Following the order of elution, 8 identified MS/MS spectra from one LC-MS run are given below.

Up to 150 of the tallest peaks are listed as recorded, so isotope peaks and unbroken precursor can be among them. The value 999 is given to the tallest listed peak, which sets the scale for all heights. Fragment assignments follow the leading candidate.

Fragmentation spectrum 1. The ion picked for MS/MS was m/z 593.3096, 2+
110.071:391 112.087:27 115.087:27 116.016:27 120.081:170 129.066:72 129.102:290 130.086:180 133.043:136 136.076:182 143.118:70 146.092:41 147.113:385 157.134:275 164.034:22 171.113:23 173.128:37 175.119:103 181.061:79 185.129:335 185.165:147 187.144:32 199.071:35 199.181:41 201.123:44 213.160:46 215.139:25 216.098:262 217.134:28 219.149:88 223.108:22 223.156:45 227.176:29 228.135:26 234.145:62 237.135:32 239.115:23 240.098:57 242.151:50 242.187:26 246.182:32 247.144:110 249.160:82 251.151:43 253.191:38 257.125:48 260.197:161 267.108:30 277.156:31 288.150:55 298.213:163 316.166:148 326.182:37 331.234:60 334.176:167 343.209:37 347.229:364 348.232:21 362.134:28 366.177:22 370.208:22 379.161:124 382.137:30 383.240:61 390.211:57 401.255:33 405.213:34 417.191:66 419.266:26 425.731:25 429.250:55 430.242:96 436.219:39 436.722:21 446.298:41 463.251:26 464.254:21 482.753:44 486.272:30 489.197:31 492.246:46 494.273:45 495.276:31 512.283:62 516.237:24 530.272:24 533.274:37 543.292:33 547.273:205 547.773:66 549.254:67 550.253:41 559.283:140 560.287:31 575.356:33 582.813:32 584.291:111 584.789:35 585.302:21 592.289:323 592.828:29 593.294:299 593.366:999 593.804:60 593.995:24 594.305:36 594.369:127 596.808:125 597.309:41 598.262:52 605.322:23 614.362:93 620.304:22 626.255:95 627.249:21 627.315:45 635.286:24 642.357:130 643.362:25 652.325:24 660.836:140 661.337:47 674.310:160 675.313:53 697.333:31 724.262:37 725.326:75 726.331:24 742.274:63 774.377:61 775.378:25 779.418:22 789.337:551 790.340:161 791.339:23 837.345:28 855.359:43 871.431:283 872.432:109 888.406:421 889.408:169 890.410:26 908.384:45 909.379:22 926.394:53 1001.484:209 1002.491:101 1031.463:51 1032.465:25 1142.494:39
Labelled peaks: 175.119 [y1 +R]; 343.209 [y3 +PA]; 430.242 [y4 +S]; 559.283 [y5 +E]; 674.310 [y6 +D]; 789.337 [y7 +D]; 888.406 [y8 +V]; 1001.484 [y9 +L]; 185.129 [b2 +AL]; 298.213 [b3 +L]; 326.182 [y3-NH3]; 492.246 [y9-H2O++]; 157.134 [a2]; 112.087 [imm. R-NH3]; 560.287 [y5 13C]; 675.313 [y6 13C]; 790.340 [y7 13C]; 791.339 [y7 13C2]; 889.408 [y8 13C]; 890.410 [y8 13C2]; 1002.491 [y9 13C]
Ranking:
#1 ALLVDDESPAR (confidence 99%)
Protein's organism: Dehalobacter restrictus

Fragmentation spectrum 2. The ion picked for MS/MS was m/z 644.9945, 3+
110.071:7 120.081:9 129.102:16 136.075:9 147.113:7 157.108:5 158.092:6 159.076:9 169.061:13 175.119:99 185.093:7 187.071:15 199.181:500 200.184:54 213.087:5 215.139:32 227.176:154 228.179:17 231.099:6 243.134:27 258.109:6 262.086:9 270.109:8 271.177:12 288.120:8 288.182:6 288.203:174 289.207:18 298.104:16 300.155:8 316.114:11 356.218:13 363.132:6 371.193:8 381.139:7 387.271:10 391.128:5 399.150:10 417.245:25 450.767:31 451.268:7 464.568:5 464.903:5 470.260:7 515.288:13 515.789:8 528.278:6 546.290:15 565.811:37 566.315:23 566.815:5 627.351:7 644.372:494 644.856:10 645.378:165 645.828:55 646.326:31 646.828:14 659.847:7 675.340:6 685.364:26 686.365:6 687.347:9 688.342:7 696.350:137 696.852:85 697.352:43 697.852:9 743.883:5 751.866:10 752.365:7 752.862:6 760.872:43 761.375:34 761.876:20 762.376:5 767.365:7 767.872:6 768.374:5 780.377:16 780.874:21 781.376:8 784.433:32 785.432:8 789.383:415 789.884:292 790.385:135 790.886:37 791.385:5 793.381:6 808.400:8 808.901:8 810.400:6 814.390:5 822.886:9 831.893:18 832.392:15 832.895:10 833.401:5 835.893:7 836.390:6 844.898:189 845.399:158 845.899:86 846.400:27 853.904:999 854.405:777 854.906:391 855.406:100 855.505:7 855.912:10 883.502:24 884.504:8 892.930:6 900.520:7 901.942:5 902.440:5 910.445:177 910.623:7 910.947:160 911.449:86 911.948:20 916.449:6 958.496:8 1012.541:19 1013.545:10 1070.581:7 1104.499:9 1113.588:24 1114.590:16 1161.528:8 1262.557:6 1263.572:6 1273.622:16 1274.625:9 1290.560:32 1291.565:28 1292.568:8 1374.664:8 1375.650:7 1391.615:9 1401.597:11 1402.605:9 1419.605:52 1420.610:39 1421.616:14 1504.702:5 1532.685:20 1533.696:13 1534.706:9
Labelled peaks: 175.119 [y1 +R]; 288.203 [y2 +I]; 417.245 [y3 +E]; 546.290 [y4 +E]; 900.520 [y7 +VVR]; 450.767 [y7++]; 515.288 [y8++ +E]; 565.811 [y9++ +T]; 696.350 [y11++ +TC(cam)]; 760.872 [y12++ +E]; 789.383 [y13++ +G]; 853.904 [y14++ +E]; 910.445 [y15++ +I]; 227.176 [b2 +II]; 356.218 [b3 +E]; 157.108 [y1-H2O]; 158.092 [y1-NH3]; 271.177 [y2-NH3]; 528.278 [y4-H2O]; 685.364 [y5-NH3]; 784.433 [y6-NH3]; 883.502 [y7-NH3]; 1012.541 [y8-NH3]; 1113.588 [y9-NH3]; 1273.622 [y10-NH3]; 1374.664 [y11-NH3]; 687.347 [y11-H2O++]; 751.866 [y12-H2O++]; 780.377 [y13-H2O++]; 780.874 [y13-NH3++]; 844.898 [y14-H2O++]; 814.390 [b14-H2O++]; 199.181 [a2]; 159.076 [int. EG-CO]; 169.061 [int. EG-H2O]; 187.071 [int. EG]; 213.087 [int. ET-H2O]; 215.139 [int. IE-CO]; 231.099 [int. ET]; 243.134 [int. IE]; 262.086 [int. TC(cam)]; 270.109 [int. GET-H2O]; 288.120 [int. GET]; 298.104 [int. EGE-H2O]; 300.155 [int. IEG]; 316.114 [int. EGE]; 363.132 [int. TC(cam)T]; 391.128 [int. ETC(cam)]; 200.184 [a2 13C]; 228.179 [b2 13C]; 289.207 [y2 13C]; 451.268 [y7++ 13C]; 515.789 [y8++ 13C]; 566.315 [y9++ 13C]; 566.815 [y9++ 13C2]; 686.365 [y5-NH3 13C]; 696.852 [y11++ 13C]; 697.352 [y11++ 13C2]; 697.852 [y11++ 13C3]; 752.365 [y12-H2O++ 13C]; 752.862 [y12-H2O++ 13C2]; 761.375 [y12++ 13C]; 761.876 [y12++ 13C2]; 762.376 [y12++ 13C3]; 781.376 [y13-NH3++ 13C]; 785.432 [y6-NH3 13C]; 789.884 [y13++ 13C]; 790.385 [y13++ 13C2]; 790.886 [y13++ 13C3]; 845.399 [y14-H2O++ 13C]; 845.899 [y14-H2O++ 13C2]; 846.400 [y14-H2O++ 13C3]; 854.405 [y14++ 13C]; 854.906 [y14++ 13C2]; 855.406 [y14++ 13C3]; 884.504 [y7-NH3 13C]; 910.947 [y15++ 13C]; 911.449 [y15++ 13C2]; 911.948 [y15++ 13C3]; 1013.545 [y8-NH3 13C]; 1114.590 [y9-NH3 13C]; 1274.625 [y10-NH3 13C]
Ranking:
#1 IIEGETC(cam)TEVVREEIR (confidence 99%)
Protein's organism: Dehalobacter restrictus

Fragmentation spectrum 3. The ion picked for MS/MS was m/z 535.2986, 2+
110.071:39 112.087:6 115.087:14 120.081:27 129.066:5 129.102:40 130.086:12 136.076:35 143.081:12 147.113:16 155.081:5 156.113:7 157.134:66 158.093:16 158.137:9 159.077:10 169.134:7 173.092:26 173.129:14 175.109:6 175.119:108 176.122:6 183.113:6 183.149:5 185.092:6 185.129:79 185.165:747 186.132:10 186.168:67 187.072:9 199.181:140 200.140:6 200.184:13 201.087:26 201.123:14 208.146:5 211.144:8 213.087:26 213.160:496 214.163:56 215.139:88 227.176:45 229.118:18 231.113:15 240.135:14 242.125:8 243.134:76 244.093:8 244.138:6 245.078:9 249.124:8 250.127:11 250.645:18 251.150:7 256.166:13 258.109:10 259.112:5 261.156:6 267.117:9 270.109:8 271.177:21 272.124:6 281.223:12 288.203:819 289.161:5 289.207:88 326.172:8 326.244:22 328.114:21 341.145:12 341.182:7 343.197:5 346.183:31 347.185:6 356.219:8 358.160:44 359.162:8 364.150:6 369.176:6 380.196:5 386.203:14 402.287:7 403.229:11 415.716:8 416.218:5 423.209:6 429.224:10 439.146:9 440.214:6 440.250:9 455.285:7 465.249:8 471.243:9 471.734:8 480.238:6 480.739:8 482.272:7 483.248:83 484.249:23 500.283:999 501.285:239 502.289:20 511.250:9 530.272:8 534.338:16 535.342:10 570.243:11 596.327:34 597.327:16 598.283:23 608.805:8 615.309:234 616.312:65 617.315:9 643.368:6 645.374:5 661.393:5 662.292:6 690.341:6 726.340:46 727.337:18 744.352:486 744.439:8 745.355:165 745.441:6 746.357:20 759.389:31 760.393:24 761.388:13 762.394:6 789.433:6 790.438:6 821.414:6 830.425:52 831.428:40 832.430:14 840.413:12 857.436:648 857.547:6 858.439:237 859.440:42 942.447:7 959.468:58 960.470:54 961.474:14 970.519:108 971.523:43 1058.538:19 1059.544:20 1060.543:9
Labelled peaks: 175.119 [y1 +R]; 288.203 [y2 +L]; 403.229 [y3 +D]; 500.283 [y4 +P]; 250.645 [y4++]; 615.309 [y5 +D]; 744.352 [y6 +E]; 857.436 [y7 +I]; 429.224 [y7++]; 970.519 [y8 +L]; 213.160 [b2 +VL]; 326.244 [b3 +I]; 455.285 [b4 +E]; 158.093 [y1-NH3]; 271.177 [y2-NH3]; 386.203 [y3-NH3]; 482.272 [y4-H2O]; 598.283 [y5-NH3]; 726.340 [y6-H2O]; 840.413 [y7-NH3]; 185.165 [a2]; 185.092 [int. DP-CO]; 199.181 [int. LI-CO]; 201.123 [int. DL-CO]; 213.087 [int. DP]; 215.139 [int. IE-CO]; 227.176 [int. LI]; 229.118 [int. DL]; 243.134 [int. IE]; 245.078 [int. ED]; 326.172 [int. PDL]; 328.114 [int. DPD]; 356.219 [int. LIE]; 358.160 [int. IED]; 471.243 [int. LIED]; 112.087 [imm. R-NH3]; 176.122 [y1 13C]; 186.168 [a2 13C]; 200.184 [int. LI-CO 13C]; 214.163 [b2 13C]; 244.138 [int. IE 13C]; 251.150 [y4++ 13C]; 289.207 [y2 13C]; 359.162 [int. IED 13C]; 501.285 [y4 13C]; 502.289 [y4 13C2]; 616.312 [y5 13C]; 617.315 [y5 13C2]; 727.337 [y6-H2O 13C]; 745.355 [y6 13C]; 746.357 [y6 13C2]; 858.439 [y7 13C]; 859.440 [y7 13C2]; 971.523 [y8 13C]
Ranking:
#1 VLIEDPDLR (confidence 99%)
Protein's organism: Dehalobacter restrictus
Likely co-fragmented peptide: IAAEGTVEAYIHGGGR [z=3] - 185.129 [b2]; 256.166 [b3]; 289.161 [y3]; 346.183 [y4]; 596.327 [y6]; 759.389 [y7]; 830.425 [y8]; 959.468 [y9]; 1058.538 [y10]

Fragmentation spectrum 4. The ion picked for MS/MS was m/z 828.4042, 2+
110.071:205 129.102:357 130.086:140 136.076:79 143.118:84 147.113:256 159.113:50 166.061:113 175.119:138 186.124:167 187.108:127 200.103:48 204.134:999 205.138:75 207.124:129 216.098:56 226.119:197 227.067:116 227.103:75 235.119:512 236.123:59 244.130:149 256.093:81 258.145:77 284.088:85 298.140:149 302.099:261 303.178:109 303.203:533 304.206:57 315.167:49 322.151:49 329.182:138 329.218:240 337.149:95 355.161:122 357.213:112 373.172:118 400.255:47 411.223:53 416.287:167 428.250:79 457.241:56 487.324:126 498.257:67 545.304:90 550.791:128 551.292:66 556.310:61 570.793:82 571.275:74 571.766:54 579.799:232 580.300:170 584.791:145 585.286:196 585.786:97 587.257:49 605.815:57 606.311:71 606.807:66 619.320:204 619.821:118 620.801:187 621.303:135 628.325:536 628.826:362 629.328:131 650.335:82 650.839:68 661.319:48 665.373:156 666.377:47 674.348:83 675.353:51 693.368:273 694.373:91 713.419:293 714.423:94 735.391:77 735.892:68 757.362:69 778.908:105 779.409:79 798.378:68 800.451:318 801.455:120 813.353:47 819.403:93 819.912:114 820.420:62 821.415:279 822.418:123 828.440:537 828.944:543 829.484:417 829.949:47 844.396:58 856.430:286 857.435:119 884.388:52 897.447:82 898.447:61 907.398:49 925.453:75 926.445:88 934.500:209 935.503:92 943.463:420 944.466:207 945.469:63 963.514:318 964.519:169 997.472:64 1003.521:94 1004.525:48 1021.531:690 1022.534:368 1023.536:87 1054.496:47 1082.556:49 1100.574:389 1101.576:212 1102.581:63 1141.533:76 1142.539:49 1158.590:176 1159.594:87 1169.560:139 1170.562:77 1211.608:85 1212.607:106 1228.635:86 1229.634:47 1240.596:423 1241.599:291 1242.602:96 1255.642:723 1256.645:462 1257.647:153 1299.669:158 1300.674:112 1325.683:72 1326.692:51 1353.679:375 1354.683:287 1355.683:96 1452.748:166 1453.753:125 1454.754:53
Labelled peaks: 175.119 [y1 +R]; 303.178 [y3 +GA]; 545.304 [y5 +IE]; 674.348 [y6 +E]; 821.415 [y7 +F]; 934.500 [y8 +I]; 1021.531 [y9 +S]; 1158.590 [y10 +H]; 579.799 [y10++]; 1255.642 [y11 +P]; 628.325 [y11++]; 302.099 [b3 +EDG]; 1003.521 [y9-H2O]; 570.793 [y10-H2O++]; 619.320 [y11-H2O++]; 227.067 [b2-H2O]; 284.088 [b3-H2O]; 819.403 [p-H2O++]; 322.151 [int. PHS]; 110.071 [imm. H]; 580.300 [y10++ 13C]; 619.821 [y11-H2O++ 13C]; 628.826 [y11++ 13C]; 629.328 [y11++ 13C2]; 675.353 [y6 13C]; 819.912 [p-H2O++ 13C]; 820.420 [p-H2O++ 13C2]; 822.418 [y7 13C]; 935.503 [y8 13C]; 1004.525 [y9-H2O 13C]; 1022.534 [y9 13C]; 1023.536 [y9 13C2]; 1159.594 [y10 13C]; 1256.645 [y11 13C]; 1257.647 [y11 13C2]
Ranking:
#1 EDGVPHSIFEIEGAR (confidence 99%)
Protein's organism: Dehalobacter restrictus

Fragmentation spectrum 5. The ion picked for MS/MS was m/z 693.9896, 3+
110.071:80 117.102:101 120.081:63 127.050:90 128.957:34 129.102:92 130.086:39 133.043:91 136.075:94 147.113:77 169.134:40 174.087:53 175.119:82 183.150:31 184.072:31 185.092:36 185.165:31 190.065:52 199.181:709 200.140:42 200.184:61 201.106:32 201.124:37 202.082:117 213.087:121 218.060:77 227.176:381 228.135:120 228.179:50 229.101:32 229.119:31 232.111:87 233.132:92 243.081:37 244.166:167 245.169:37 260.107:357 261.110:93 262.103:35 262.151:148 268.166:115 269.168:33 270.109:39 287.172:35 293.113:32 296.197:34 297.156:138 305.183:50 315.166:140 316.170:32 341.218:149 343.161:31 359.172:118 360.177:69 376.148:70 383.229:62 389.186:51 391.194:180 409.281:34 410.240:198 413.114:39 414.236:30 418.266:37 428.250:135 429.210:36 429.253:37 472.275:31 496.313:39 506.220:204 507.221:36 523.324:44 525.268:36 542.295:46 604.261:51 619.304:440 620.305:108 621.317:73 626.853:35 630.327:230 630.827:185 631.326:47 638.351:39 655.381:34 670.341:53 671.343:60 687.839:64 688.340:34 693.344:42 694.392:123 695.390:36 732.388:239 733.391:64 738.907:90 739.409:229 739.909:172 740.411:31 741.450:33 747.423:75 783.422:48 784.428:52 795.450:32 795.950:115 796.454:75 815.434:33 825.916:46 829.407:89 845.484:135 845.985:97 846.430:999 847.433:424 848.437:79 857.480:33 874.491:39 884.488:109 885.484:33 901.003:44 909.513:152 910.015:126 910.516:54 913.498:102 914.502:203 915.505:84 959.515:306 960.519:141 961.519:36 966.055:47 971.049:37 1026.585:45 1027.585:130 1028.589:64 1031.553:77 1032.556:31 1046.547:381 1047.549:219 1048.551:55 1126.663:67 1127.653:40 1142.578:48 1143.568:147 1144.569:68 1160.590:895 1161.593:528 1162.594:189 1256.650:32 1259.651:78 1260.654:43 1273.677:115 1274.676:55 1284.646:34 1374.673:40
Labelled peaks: 147.113 [y1 +K]; 305.183 [y3 +GT]; 418.266 [y4 +I]; 747.423 [y7 +TEV]; 884.488 [y8 +H]; 1031.553 [y9 +F]; 1259.651 [y11 +PM]; 630.327 [y11++]; 1374.673 [y12 +D]; 687.839 [y12++]; 825.916 [y14++ +YI]; 218.060 [b2 +C(cam)G]; 129.102 [y1-H2O]; 130.086 [y1-NH3]; 287.172 [y3-H2O]; 201.124 [y4-NH3++]; 621.317 [y11-H2O++]; 133.043 [a1]; 190.065 [a2]; 110.071 [imm. H]; 120.081 [imm. F]; 136.075 [imm. Y]; 630.827 [y11++ 13C]; 631.326 [y11++ 13C2]; 688.340 [y12++ 13C]; 885.484 [y8 13C]; 1032.556 [y9 13C]; 1260.654 [y11 13C]
Ranking:
#1 C(cam)GPDYIDPMFHTEVIGTK (confidence 90%)
Protein's organism: Dehalobacter restrictus
Likely co-fragmented peptide: ILNSINILDESR [z=2] - 175.119 [y1]; 227.176 [b2]; 262.151 [y2]; 341.218 [b3]; 391.194 [y3]; 428.250 [b4]; 506.220 [y4]; 619.304 [y5]; 655.381 [b6]; 732.388 [y6]; 846.430 [y7]; 959.515 [y8]; 1046.547 [y9]; 1160.590 [y10]; 1273.677 [y11]

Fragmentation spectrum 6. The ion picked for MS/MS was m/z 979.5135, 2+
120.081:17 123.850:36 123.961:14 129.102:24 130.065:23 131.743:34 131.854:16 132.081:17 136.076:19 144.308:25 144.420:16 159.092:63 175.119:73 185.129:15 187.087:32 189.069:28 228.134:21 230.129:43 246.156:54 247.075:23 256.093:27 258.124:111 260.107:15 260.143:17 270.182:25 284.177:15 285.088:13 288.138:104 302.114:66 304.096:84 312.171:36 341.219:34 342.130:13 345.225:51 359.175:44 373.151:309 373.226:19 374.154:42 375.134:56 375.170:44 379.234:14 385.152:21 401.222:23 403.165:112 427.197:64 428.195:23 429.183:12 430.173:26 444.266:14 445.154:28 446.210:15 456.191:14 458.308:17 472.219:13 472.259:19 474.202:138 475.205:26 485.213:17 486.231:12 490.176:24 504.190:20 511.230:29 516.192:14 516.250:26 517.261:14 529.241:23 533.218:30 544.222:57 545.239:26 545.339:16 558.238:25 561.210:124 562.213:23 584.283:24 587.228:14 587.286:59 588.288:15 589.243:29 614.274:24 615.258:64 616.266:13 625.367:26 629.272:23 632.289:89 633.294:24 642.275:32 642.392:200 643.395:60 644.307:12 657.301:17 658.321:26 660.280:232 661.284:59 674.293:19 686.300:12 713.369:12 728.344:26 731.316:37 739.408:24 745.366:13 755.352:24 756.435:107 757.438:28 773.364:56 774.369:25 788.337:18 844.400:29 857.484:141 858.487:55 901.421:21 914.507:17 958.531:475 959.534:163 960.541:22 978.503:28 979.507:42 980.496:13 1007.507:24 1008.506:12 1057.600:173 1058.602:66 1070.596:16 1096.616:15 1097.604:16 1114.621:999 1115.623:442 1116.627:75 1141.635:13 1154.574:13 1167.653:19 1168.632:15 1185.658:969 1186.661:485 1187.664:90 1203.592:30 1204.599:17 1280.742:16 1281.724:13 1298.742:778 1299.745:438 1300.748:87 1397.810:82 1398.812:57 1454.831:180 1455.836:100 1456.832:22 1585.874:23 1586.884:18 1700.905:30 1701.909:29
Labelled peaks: 175.119 [y1 +R]; 246.156 [y2 +A]; 345.225 [y3 +V]; 458.308 [y4 +L]; 545.339 [y5 +S]; 642.392 [y6 +P]; 756.435 [y7 +N]; 857.484 [y8 +T]; 958.531 [y9 +T]; 1057.600 [y10 +V]; 1114.621 [y11 +G]; 1185.658 [y12 +A]; 1298.742 [y13 +I]; 1397.810 [y14 +V]; 1454.831 [y15 +G]; 1585.874 [y16 +M]; 1700.905 [y17 +D]; 258.124 [b2 +AW]; 373.151 [b3 +D]; 504.190 [b4 +M]; 561.210 [b5 +G]; 660.280 [b6 +V]; 773.364 [b7 +I]; 844.400 [b8 +A]; 901.421 [b9 +G]; 625.367 [y6-NH3]; 739.408 [y7-NH3]; 1096.616 [y11-H2O]; 1097.604 [y11-NH3]; 1167.653 [y12-H2O]; 1168.632 [y12-NH3]; 1280.742 [y13-H2O]; 1281.724 [y13-NH3]; 642.275 [b6-H2O]; 755.352 [b7-H2O]; 230.129 [a2]; 533.218 [a5]; 632.289 [a6]; 745.366 [a7]; 979.507 [p++]; 185.129 [int. IA]; 189.069 [int. MG]; 228.134 [int. AGV]; 247.075 [int. DM]; 270.182 [int. GVI]; 288.138 [int. MGV]; 302.114 [int. WD]; 304.096 [int. DMG]; 341.219 [int. GVIA]; 401.222 [int. MGVI]; 403.165 [int. DMGV]; 490.176 [int. WDMG]; 159.092 [imm. W]; 374.154 [b3 13C]; 562.213 [b5 13C]; 633.294 [a6 13C]; 643.395 [y6 13C]; 661.284 [b6 13C]; 757.438 [y7 13C]; 774.369 [b7 13C]; 858.487 [y8 13C]; 959.534 [y9 13C]; 960.541 [y9 13C2]; 1058.602 [y10 13C]; 1115.623 [y11 13C]; 1116.627 [y11 13C2]; 1186.661 [y12 13C]; 1187.664 [y12 13C2]; 1299.745 [y13 13C]; 1300.748 [y13 13C2]; 1398.812 [y14 13C]; 1455.836 [y15 13C]; 1456.832 [y15 13C2]; 1586.884 [y16 13C]; 1701.909 [y17 13C]
Ranking:
#1 AWDMGVIAGVTTNPSLVAR (confidence 99%)
Protein's organism: Dehalobacter restrictus

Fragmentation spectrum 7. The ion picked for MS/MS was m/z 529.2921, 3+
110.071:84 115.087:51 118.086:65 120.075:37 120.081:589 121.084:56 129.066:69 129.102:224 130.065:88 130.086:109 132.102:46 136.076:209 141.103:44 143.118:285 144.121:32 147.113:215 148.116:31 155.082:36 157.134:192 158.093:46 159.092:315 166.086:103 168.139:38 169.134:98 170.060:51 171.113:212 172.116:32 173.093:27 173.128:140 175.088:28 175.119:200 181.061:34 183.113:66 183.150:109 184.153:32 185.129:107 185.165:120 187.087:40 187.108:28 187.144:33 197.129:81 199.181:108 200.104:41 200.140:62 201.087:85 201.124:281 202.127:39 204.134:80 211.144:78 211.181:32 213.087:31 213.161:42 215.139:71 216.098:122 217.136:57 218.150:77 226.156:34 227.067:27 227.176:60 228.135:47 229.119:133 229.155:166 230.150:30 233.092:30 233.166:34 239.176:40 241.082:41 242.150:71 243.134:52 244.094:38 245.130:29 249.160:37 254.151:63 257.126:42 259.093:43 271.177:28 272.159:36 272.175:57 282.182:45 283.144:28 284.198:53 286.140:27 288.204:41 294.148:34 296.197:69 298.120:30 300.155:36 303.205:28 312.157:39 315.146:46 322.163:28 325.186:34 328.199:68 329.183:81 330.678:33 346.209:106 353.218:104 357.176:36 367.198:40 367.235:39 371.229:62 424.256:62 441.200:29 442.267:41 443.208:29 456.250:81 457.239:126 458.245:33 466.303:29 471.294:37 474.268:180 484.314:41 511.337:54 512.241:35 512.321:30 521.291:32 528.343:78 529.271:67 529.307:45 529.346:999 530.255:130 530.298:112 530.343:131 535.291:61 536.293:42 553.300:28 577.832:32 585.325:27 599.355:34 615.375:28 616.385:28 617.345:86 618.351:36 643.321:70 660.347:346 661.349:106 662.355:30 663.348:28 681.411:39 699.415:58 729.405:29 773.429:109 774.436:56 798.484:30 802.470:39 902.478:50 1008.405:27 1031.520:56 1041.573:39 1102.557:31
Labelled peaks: 147.113 [y1 +K]; 218.150 [y2 +A]; 346.209 [y3 +Q]; 474.268 [y4 +Q]; 660.347 [y5 +W]; 330.678 [y5++]; 773.429 [y6 +L]; 902.478 [y7 +E]; 1031.520 [y8 +E]; 1102.557 [y9 +A]; 171.113 [b2 +VA]; 284.198 [b3 +L]; 371.229 [b4 +S]; 484.314 [b5 +L]; 129.102 [y1-H2O]; 130.086 [y1-NH3]; 200.140 [y2-H2O]; 201.124 [y2-NH3]; 328.199 [y3-H2O]; 329.183 [y3-NH3]; 457.239 [y4-NH3]; 643.321 [y5-NH3]; 322.163 [y5-NH3++]; 353.218 [b4-H2O]; 466.303 [b5-H2O]; 143.118 [a2]; 254.151 [int. ALS-H2O]; 272.159 [int. ALS]; 443.208 [int. WQQ]; 159.092 [imm. W]; 144.121 [a2 13C]; 148.116 [y1 13C]; 172.116 [b2 13C]; 202.127 [y2-NH3 13C]; 458.245 [y4-NH3 13C]; 661.349 [y5 13C]; 662.355 [y5 13C2]; 774.436 [y6 13C]
Ranking:
#1 VALSLAEELWQQAK (confidence 99%)
Protein's organism: Dehalobacter restrictus

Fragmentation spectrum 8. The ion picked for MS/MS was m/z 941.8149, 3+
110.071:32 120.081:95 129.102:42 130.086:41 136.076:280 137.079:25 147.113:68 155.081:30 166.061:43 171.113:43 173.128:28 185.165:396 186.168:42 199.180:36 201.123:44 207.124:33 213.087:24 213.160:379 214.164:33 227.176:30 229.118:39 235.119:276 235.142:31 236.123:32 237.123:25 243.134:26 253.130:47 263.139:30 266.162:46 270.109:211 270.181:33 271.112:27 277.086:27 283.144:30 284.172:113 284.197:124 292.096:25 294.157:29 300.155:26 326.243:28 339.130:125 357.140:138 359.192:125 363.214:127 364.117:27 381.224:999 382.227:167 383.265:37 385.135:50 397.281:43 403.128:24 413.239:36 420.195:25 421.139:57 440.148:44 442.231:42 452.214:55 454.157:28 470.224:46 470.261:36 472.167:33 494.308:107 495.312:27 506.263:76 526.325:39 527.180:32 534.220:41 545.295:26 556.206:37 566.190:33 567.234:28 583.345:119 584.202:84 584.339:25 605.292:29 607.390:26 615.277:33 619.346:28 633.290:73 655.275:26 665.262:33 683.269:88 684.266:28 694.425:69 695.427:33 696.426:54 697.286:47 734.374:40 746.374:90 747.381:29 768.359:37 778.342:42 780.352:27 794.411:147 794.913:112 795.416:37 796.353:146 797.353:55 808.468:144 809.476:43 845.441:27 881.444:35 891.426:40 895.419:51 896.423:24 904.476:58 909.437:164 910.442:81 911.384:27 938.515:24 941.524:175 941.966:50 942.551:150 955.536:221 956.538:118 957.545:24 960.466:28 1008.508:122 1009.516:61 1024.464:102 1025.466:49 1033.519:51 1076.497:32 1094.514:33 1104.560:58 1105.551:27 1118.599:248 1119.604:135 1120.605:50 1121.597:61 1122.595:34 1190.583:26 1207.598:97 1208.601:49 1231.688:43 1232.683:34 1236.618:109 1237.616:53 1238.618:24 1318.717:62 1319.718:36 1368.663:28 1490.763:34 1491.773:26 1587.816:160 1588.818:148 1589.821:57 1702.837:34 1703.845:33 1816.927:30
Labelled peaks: 147.113 [y1 +K]; 284.172 [y2 +H]; 381.224 [y3 +P]; 494.308 [y4 +I]; 607.390 [y5 +L]; 694.425 [y6 +S]; 808.468 [y7 +N]; 955.536 [y8 +F]; 1118.599 [y9 +Y]; 1231.688 [y10 +L]; 1318.717 [y11 +S]; 1490.763 [y13 +GD]; 1587.816 [y14 +P]; 794.411 [y14++]; 1702.837 [y15 +D]; 213.160 [b2 +VI]; 326.243 [b3 +I]; 383.265 [b4 +G]; 746.374 [b7 +SM(ox)E]; 909.437 [b8 +Y]; 1008.508 [b9 +V]; 1121.597 [b10 +L]; 1236.618 [b11 +D]; 129.102 [y1-H2O]; 130.086 [y1-NH3]; 266.162 [y2-H2O]; 363.214 [y3-H2O]; 938.515 [y8-NH3]; 845.441 [b8-CH4SO]; 891.426 [b8-H2O]; 185.165 [a2]; 881.444 [a8]; 155.081 [int. PG]; 171.113 [int. IG]; 173.128 [int. SL-CO]; 199.180 [int. II-CO]; 201.123 [int. SL]; 207.124 [int. PH-CO]; 213.087 [int. DP]; 227.176 [int. II]; 229.118 [int. LD]; 235.119 [int. PH]; 263.139 [int. YV]; 270.109 [int. DPG]; 277.086 [int. M(ox)E]; 284.197 [int. IIG]; 292.096 [int. GSM(ox)]; 357.140 [int. PGDS]; 364.117 [int. SM(ox)E]; 385.135 [int. DPGD]; 421.139 [int. GSM(ox)E]; 440.148 [int. M(ox)EY]; 470.224 [int. PGDSL]; 527.180 [int. SM(ox)EY]; 633.290 [int. PGDSLY]; 110.071 [imm. H]; 120.081 [imm. F]; 136.076 [imm. Y]; 137.079 [imm. Y 13C]; 186.168 [a2 13C]; 214.164 [b2 13C]; 236.123 [int. PH 13C]; 271.112 [int. DPG 13C]; 382.227 [y3 13C]; 495.312 [y4 13C]; 695.427 [y6 13C]; 747.381 [b7 13C]; 794.913 [y14++ 13C]; 795.416 [y14++ 13C2]; 809.476 [y7 13C]; 910.442 [b8 13C]; 956.538 [y8 13C]; 957.545 [y8 13C2]; 1009.516 [b9 13C]; 1119.604 [y9 13C]; 1120.605 [y9 13C2]; 1122.595 [b10 13C]; 1232.683 [y10 13C]; 1237.616 [b11 13C]; 1238.618 [b11 13C2]; 1319.718 [y11 13C]; 1491.773 [y13 13C]; 1588.818 [y14 13C]; 1589.821 [y14 13C2]; 1703.845 [y15 13C]
Ranking:
#1 VIIGSM(ox)EYVLDPGDSLYFNSLIPHK (confidence 99%)
Protein's organism: Dehalobacter restrictus

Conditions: Organism of origin: Dehalobacter restrictus. enzyme=trypsin. Instrument: Orbitrap Exploris 480, HCD.